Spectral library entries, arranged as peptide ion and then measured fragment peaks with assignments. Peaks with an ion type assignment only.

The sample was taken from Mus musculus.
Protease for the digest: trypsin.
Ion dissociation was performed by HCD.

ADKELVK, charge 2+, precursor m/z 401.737
72.081	27 = immonium V;
84.081	70 = immonium K-NH3;
86.097	43 = immonium L/I;
102.055	12 = immonium E;
129.102	100 = y1-H2O;
130.086	62 = y1-NH3;
147.113	87 = y1;
159.076	20 = a2;
187.074	13 = b2;
246.181	13 = y2;
300.193	14 = y5-NH3^2+;
308.704	25 = y5^2+;
359.264	9 = y3;
366.217	31 = y6^2+;
488.309	13 = y4;
616.403	12 = y5
Probability: 0.99

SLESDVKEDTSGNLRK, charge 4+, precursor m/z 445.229
129.102	28 = y1-H2O;
147.112	8 = y1;
173.128	100 = a2;
201.123	15 = b2;
337.700	7 = y6^2+;
388.225	9 = y7^2+;
416.298	6 = y3;
501.251	7 = y9-H2O^2+;
510.260	10 = y9^2+;
530.339	7 = y4;
570.331	5 = y5-NH3;
574.307	16 = y10^2+;
587.361	20 = y5;
623.841	7 = y11^2+;
674.398	17 = y6;
681.348	6 = y12^2+;
724.868	9 = y13^2+;
775.434	6 = y7;
890.471	6 = y8;
1019.508	10 = y9
Probability: 0.99

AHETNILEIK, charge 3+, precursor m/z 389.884
84.081	26 = immonium K-NH3;
86.097	65 = immonium L/I;
110.071	12 = immonium H;
129.102	41 = y1-H2O;
130.086	36 = y1-NH3;
147.112	100 = y1;
209.105	10 = b2;
260.196	15 = y2;
371.229	25 = y3-H2O;
502.323	13 = y4;
553.232	10 = b5
Probability: 0.99

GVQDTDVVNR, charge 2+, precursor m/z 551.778
84.045	16 = immonium Q-NH3;
101.071	41 = immonium Q;
129.102	100 = a2;
157.097	24 = b2;
175.119	25 = y1;
217.081	16 = internal DT;
244.092	18 = internal QD;
289.161	17 = y2;
388.229	36 = y3;
464.726	44 = y8-H2O^2+;
487.297	31 = y4;
602.323	26 = y5;
703.374	32 = y6;
818.397	41 = y7;
929.437	11 = y8-NH3;
946.461	20 = y8
Probability: 0.99